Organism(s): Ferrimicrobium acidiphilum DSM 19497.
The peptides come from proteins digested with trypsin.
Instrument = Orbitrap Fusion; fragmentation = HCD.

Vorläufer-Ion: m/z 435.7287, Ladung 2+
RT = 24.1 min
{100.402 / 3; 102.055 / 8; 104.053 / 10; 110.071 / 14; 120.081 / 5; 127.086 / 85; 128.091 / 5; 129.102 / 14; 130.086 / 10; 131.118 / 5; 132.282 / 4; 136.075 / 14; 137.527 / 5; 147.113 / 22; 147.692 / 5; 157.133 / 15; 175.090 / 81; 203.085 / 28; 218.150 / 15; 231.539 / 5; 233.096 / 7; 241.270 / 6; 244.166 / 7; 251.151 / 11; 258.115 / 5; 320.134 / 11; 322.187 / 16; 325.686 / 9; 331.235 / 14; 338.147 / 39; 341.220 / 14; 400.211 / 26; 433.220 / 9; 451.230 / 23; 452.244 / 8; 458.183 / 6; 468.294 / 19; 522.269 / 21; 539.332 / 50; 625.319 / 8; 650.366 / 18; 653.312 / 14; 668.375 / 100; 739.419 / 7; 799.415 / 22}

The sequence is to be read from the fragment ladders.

Given a precursor m/z of 435.7287 and a charge of 2+, the neutral mass equals 869.443 Da.

y ladder, read from the C-terminal end, beginning with water plus a proton (19.018):
y1 147.113: +128.095 = K
y2 218.150: +71.037 = A
y3 331.235: +113.085 = L/I
y4 468.294: +137.059 = H
y5 539.332: +71.038 = A
y6 668.375: +129.043 = E
y7 799.415: +131.040 = M
Delta (MH+ - last y): 71.04 = A

b ions read from the N-terminal end; the starting point is a proton (1.007):
b2 203.085: +202.078 = perhaps A + M, or D + S, or T + T (order unknown)
b(n) 653.312: +450.227 = residues not identified by this step
From the final b ion to the whole peptide (MH+ minus water): 199.13 = perhaps A + K (order unknown)

AMEAHLAK, calculated mass 869.443 Da, is the peptide that was matched. These steps cannot tell L from I.

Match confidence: 0.99
Identified fragments:
imm E: 102.055
imm M: 104.053
imm H: 110.071
y1-H2O: 129.102
y1-NH3: 130.086
y1: 147.113
a2: 175.090
b2: 203.085
y2: 218.150
HL internal: 251.151
EAH-H2O internal: 320.134
AHL internal: 322.187
y6-H2O²⁺: 325.686
y3: 331.235
EAH internal: 338.147
y7²⁺: 400.211
EAHL internal: 451.230
y4: 468.294
y5: 539.332
y6-H2O: 650.366
b6: 653.312
y6: 668.375
y7: 799.415